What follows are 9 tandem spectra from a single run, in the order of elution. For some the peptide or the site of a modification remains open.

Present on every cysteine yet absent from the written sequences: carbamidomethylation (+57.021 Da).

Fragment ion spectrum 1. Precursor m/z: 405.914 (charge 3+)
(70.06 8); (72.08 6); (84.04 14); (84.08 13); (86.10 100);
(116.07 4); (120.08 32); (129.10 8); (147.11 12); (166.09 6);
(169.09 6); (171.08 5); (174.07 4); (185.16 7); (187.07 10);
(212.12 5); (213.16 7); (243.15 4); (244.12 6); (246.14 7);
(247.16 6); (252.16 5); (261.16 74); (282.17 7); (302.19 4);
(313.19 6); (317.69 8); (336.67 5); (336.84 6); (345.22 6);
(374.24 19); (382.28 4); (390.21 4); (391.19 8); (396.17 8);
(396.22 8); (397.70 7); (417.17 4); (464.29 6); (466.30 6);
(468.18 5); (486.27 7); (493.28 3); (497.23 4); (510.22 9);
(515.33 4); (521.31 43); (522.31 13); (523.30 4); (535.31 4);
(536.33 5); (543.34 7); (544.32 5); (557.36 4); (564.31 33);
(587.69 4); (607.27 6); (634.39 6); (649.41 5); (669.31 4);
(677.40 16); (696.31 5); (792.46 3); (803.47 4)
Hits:
  EGVKPALFINK: 90%
PTMs: none
Elemental formula: C57H94N14O15
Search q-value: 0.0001
Neutral mass: 1214.720 Da
Peak identities: 70.06 is immonium P, 72.08 is immonium V, 84.04 is immonium E-H2O, 84.08 is immonium K-NH3, 86.10 is immonium L/I, 120.08 is immonium F, 187.07 is b2, 261.16 is y2, 317.69 is y5++, 374.24 is y3, 396.22 is b4-H2O, 493.28 is b5-H2O, 515.33 is y9++, 521.31 is y4, 535.31 is b10++, 564.31 is b6-H2O, 634.39 is y5, 677.40 is b7-H2O

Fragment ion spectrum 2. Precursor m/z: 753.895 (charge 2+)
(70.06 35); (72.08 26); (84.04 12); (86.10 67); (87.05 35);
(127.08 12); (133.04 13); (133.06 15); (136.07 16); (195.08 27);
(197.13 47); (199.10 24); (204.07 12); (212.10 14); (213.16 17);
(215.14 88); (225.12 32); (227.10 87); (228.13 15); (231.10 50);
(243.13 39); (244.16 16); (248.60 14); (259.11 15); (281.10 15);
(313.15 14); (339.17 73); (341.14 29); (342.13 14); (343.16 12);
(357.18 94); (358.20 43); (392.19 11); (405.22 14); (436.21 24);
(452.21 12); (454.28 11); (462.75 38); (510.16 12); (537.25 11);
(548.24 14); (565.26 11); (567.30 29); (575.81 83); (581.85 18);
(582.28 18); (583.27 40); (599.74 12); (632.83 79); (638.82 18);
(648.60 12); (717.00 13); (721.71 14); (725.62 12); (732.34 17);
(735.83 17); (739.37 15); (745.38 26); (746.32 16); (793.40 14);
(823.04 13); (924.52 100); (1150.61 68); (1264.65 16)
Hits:
  EINPEPQLDINPK: 90%
PTMs: none
Elemental formula: C66H107N17O23
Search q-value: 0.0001
Neutral mass: 1505.775 Da
Peak identities: 70.06 is immonium P, 84.04 is immonium E-H2O, 86.10 is immonium L/I, 212.10 is NP internal, 215.14 is a2, 225.12 is b2-H2O, 227.10 is PE internal, 228.13 is IN internal, 243.13 is b2, 244.16 is y2, 339.17 is b3-H2O, 341.14 is NPE internal, 357.18 is b3, 436.21 is b4-H2O, 462.75 is y8++, 565.26 is b5-H2O, 567.30 is y10-NH3++, 575.81 is y10++, 583.27 is b5, 632.83 is y11++, 745.38 is precursor-NH3++, 924.52 is y8, 1150.61 is y10, 1264.65 is y11

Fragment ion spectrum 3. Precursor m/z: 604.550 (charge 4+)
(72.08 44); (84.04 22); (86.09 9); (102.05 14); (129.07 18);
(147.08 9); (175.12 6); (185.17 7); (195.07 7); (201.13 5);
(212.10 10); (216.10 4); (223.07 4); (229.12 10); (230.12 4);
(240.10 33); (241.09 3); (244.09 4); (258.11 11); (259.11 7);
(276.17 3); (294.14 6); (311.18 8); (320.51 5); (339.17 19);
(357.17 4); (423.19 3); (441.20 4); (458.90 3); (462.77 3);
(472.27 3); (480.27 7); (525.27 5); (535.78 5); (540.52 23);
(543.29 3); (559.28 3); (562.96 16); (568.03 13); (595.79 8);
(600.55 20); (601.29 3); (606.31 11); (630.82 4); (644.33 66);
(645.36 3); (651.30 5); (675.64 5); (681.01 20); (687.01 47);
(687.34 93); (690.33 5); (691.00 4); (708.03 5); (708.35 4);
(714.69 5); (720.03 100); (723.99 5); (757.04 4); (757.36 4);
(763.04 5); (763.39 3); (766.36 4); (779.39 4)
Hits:
  EQVENELAELEGDRREELTR: 90%
PTMs: none
Elemental formula: C98H163N31O40
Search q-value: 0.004
Neutral mass: 2414.171 Da
Peak identities: 72.08 is immonium V, 84.04 is immonium E-H2O, 86.09 is immonium L/I, 102.05 is a1, 175.12 is y1, 240.10 is b2-H2O, 258.11 is b2, 276.17 is y2, 339.17 is b3-H2O, 357.17 is b3, 480.27 is y7++, 525.27 is y13+++, 562.96 is y14+++, 630.82 is y10++, 687.01 is y17+++, 687.34 is y17+++ isotope, 720.03 is y18+++

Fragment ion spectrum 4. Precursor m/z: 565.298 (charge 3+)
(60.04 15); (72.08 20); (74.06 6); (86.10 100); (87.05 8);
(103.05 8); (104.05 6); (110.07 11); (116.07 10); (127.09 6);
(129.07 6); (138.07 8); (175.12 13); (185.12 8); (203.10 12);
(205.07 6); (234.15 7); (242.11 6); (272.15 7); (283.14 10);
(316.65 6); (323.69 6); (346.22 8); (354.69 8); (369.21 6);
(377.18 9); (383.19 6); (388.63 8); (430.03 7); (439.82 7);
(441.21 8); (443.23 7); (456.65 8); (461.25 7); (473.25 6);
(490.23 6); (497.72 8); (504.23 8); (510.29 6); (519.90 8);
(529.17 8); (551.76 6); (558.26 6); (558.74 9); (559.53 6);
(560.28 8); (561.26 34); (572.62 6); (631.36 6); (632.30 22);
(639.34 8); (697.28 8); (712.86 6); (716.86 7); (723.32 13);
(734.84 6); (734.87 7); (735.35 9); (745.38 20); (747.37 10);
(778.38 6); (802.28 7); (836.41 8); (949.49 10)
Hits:
  TTGLYVNSLLAGEEAR: 90%
PTMs: none
Elemental formula: C73H120N20O26
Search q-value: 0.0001
Neutral mass: 1692.872 Da
Peak identities: 60.04 is immonium S, 72.08 is immonium V, 74.06 is a1, 86.10 is immonium L/I, 129.07 is AG internal, 175.12 is y1, 203.10 is b2, 242.11 is b3-H2O, 316.65 is y6++, 473.25 is y9++, 504.23 is y4, 561.26 is y5, 632.30 is y6, 745.38 is y7, 836.41 is b8, 949.49 is b9

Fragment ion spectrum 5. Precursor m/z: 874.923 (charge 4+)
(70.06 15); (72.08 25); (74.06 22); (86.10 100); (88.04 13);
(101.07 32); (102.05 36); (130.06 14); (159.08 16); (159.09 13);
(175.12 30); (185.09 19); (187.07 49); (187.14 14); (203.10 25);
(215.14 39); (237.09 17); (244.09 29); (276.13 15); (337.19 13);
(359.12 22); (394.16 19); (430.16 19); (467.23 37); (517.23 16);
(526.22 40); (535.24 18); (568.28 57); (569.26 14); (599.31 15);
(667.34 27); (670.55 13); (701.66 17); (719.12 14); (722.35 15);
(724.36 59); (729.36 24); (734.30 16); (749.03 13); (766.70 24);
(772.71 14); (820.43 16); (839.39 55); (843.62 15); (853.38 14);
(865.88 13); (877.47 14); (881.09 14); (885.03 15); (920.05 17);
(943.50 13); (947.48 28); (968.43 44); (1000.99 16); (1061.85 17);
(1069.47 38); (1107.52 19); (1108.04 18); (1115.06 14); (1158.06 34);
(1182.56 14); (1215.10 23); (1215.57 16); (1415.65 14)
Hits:
  ADQDIDPETVDLHRPSVDPITITEDGVTYER: 90%
PTMs: none
Elemental formula: C149H234N40O57
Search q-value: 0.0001
Neutral mass: 3495.663 Da
Peak identities: 70.06 is immonium P, 72.08 is immonium V, 74.06 is immonium T, 86.10 is immonium L/I, 88.04 is immonium D, 101.07 is immonium Q, 102.05 is immonium E, 159.08 is a2, 175.12 is y1, 187.07 is b2, 187.14 is IT-CO internal, 215.14 is IT internal, 244.09 is DQ internal, 359.12 is DQD internal, 430.16 is b4, 467.23 is y3, 526.22 is b5-NH3, 535.24 is y9++, 568.28 is y4, 667.34 is y5, 724.36 is y6, 839.39 is y7, 968.43 is y8, 1069.47 is y9, 1107.52 is b20++, 1158.06 is b21++, 1182.56 is y10, 1415.65 is b26++

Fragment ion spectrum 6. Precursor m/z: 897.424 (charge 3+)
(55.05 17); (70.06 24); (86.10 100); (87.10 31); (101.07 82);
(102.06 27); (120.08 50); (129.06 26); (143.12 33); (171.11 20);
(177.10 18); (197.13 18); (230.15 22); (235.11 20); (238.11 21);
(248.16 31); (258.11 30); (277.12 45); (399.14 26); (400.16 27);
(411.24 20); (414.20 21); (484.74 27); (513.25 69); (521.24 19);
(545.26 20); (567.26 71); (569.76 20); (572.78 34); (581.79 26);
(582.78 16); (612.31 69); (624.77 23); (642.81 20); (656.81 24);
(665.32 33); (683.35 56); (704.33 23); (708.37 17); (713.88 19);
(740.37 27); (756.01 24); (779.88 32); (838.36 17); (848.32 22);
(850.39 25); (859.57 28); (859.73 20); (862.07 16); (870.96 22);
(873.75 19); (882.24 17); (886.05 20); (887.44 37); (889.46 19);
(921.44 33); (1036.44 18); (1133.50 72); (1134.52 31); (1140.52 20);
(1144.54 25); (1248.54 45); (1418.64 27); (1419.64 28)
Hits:
  FDHLVAGFEQQGLDPDAFEYYTK: 99%
PTMs: none
Elemental formula: C125H172N28O39
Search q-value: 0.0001
Neutral mass: 2689.250 Da
Peak identities: 70.06 is immonium P, 86.10 is immonium L/I, 101.07 is immonium Q, 102.06 is immonium E, 120.08 is immonium F, 129.06 is AG internal, 143.12 is VA-CO internal, 171.11 is VA internal, 230.15 is y2-H2O, 235.11 is a2, 248.16 is y2, 258.11 is EQ internal, 400.16 is b3, 414.20 is QGLD internal, 513.25 is b4, 567.26 is y9++, 572.78 is b10++, 612.31 is b5, 624.77 is y10++, 656.81 is b12-NH3++, 665.32 is b12++, 683.35 is b6, 740.37 is b7, 850.39 is y6, 887.44 is b8, 921.44 is y7, 1036.44 is y8, 1133.50 is y9, 1140.52 is b20++, 1144.54 is b10, 1248.54 is y10, 1418.64 is y12, 1419.64 is y12 isotope

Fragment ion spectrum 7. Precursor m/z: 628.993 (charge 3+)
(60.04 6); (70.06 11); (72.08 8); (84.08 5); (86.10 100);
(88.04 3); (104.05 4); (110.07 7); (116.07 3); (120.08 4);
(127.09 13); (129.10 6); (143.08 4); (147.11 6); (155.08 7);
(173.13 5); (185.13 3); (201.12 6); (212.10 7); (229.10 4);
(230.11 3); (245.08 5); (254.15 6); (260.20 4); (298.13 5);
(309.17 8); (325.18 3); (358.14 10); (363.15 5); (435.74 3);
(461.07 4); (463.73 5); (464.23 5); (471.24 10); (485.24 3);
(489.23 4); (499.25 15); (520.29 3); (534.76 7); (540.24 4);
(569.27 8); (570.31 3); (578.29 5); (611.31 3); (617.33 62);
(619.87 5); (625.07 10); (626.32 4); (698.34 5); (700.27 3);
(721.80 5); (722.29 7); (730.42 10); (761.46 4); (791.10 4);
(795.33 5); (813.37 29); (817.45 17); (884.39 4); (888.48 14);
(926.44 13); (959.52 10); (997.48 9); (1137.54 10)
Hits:
  IPAESAEDLAASLPMEIK: 99%
PTMs: none
Elemental formula: C82H137N19O29S
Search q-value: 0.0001
Neutral mass: 1883.957 Da
Peak identities: 70.06 is immonium P, 84.08 is immonium K-NH3, 86.10 is immonium L/I, 104.05 is immonium M, 129.10 is y1-H2O, 143.08 is AA internal, 147.11 is y1, 212.10 is AAS-H2O internal, 230.11 is AAS internal, 245.08 is ED internal, 260.20 is y2, 309.17 is y5++, 358.14 is PME internal, 435.74 is y8-H2O++, 520.29 is y4, 617.33 is y5, 698.34 is b7, 730.42 is y6, 813.37 is b8, 817.45 is y7, 888.48 is y8, 926.44 is b9, 959.52 is y9, 997.48 is b10, 1137.54 is b12-H2O

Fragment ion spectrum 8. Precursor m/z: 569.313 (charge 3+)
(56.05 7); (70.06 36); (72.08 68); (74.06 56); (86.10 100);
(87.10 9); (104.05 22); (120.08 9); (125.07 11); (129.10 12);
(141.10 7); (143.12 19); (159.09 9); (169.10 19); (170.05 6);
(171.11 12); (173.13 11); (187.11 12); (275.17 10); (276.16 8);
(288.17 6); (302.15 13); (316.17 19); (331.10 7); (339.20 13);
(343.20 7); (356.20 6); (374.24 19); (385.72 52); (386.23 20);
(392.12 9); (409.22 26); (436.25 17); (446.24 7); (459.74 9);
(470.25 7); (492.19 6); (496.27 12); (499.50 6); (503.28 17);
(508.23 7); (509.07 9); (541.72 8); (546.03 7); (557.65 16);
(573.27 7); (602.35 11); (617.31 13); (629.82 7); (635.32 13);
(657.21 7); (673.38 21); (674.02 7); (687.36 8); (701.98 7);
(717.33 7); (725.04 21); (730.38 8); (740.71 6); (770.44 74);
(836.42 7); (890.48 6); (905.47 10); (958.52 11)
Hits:
  LGMFSVISTPAVEVAGK: 99%
PTMs: none
Elemental formula: C77H128N18O23S
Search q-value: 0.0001
Neutral mass: 1704.917 Da
Peak identities: 70.06 is immonium P, 72.08 is immonium V, 74.06 is y1++, 86.10 is immonium L/I, 87.10 is immonium L/I isotope, 104.05 is immonium M, 120.08 is immonium F, 129.10 is y1-H2O, 141.10 is PA-CO internal, 143.12 is a2, 169.10 is PA internal, 171.11 is b2, 187.11 is y2-NH3, 275.17 is y3, 302.15 is b3, 374.24 is y4, 385.72 is y8++, 436.25 is y9++, 503.28 is y5, 602.35 is y6, 617.31 is b6-H2O, 635.32 is b6, 673.38 is y7, 770.44 is y8, 958.52 is y10

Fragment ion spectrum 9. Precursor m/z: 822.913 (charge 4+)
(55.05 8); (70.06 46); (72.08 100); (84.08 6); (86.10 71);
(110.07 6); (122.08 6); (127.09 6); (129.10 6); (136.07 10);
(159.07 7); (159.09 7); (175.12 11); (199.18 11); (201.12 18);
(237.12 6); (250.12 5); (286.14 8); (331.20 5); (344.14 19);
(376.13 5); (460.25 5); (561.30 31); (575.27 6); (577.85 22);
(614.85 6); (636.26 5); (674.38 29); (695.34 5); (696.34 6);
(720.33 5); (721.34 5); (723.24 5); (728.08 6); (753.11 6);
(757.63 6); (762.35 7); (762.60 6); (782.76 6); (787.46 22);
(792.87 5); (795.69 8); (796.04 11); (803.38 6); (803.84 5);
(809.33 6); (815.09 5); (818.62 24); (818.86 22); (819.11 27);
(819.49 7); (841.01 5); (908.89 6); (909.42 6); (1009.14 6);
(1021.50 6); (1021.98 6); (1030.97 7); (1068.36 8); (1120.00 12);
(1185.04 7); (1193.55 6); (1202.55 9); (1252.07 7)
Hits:
  AGVPMEDM[Oxidation]EFIQFHPTTLPSTGVLITEGVR: 30%
  AGVPM[Oxidation]EDMEFIQFHPTTLPSTGVLITEGVR: 30%
  none of these: 40%
The doubt is over which residue is modified.
Neutral mass: 3287.623 Da
Peak identities, assuming the first: 70.06 is immonium P, 72.08 is immonium V, 86.10 is immonium L/I, 110.07 is immonium H, 175.12 is y1, 286.14 is PST internal, 331.20 is y3, 460.25 is y4, 561.30 is y5, 614.85 is y12++, 674.38 is y6, 787.46 is y7, 1021.98 is b18-H2O++, 1030.97 is b18++, 1193.55 is b22-NH3++

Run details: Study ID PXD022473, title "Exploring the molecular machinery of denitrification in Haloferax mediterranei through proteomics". The biological source of the sample is Haloferax mediterranei ATCC 33500. Sample conditions: strain: R-4 (ATCC 33500); material: membrane fraction (detergent micelles); genotype: wild type; treatment: anaerobic with 50 mM nitrate (denitrifying); time: 6 days anaerobic incubation; medium: 20% salt water with 0.5% yeast extract; extract: Triton X-100 solubilised membrane proteins; method: reversed-phase peptide LC, positive ESI QTOF, Auto MS/MS. Proteolytic enzyme: trypsin. Fragmentation used: CID.